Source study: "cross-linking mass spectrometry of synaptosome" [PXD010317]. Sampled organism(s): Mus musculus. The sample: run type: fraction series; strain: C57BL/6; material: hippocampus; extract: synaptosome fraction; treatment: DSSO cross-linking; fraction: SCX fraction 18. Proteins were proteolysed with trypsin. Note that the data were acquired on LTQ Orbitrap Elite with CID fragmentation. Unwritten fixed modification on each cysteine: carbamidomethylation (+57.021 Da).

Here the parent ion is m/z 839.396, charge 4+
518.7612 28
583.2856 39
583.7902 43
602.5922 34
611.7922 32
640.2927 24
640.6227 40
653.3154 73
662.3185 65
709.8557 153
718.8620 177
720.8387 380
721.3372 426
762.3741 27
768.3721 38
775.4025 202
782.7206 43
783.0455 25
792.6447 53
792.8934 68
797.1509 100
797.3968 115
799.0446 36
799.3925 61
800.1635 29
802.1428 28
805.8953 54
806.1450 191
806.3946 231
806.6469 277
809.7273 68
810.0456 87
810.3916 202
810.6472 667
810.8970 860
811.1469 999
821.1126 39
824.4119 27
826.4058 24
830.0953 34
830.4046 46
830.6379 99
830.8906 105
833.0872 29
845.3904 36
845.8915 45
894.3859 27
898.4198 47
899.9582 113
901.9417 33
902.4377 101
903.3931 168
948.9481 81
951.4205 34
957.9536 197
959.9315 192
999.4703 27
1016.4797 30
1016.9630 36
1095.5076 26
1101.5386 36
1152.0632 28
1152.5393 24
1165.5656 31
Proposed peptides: no confident match